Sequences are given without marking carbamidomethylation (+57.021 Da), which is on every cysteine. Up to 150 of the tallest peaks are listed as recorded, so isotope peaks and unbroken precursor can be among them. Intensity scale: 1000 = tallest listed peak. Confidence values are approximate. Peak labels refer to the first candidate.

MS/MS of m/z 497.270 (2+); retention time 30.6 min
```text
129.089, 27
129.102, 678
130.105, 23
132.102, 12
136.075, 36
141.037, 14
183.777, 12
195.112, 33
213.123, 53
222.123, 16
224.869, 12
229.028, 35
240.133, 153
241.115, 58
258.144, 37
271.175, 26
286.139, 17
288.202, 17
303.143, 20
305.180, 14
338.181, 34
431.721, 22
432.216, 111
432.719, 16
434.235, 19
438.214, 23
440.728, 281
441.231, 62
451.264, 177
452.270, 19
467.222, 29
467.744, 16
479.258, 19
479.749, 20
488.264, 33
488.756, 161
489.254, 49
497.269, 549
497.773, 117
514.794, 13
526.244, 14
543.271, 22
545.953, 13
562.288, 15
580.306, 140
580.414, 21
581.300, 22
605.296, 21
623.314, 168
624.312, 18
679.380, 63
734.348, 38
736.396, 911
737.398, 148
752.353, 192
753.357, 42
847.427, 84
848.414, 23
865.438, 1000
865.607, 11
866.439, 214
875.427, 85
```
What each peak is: 132.102 [y1 +I]; 288.202 [y2 +R]; 451.264 [y3 +Y]; 580.306 [y4 +E]; 679.380 [y5 +V]; 736.396 [y6 +G]; 865.438 [y7 +E]; 258.144 [b2 +KE]; 543.271 [b5 +GVE]; 431.721 [b7(2+) +YR]; 271.175 [y2-17]; 434.235 [y3-17]; 847.427 [y7-18]; 848.414 [y7-17]; 240.133 [b2-18]; 241.115 [b2-17]; 526.244 [b5-17]; 488.264 [parent-18(2+)]; 488.756 [parent-17(2+)]; 497.269 [parent(2+)]; 286.139 [int(EGV)]; 136.075 [Y immonium]; 452.270 [y3 iso1]; 489.254 [parent-17(2+) iso1]; 497.773 [parent(2+) iso1]; 737.398 [y6 iso1]; 866.439 [y7 iso1]
Proposed peptide: KEGVEYRI
Estimated confidence: 0.99
Monoisotopic mass: 992.5291 Da
Intensity explained: 65%
Backbone bonds with an ion: 7 of 7
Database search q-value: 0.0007
Taxon: Homo sapiens
Measured neutral mass: 992.525 Da

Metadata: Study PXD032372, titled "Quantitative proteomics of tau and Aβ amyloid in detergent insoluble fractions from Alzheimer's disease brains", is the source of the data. This sample is of Homo sapiens origin. The sample: material: frontal cortex; clinical group: Alzheimer's disease. Proteins were subjected to digestion with Lys-N. The instrument in this experiment was Orbitrap Eclipse; ions were fragmented by HCD.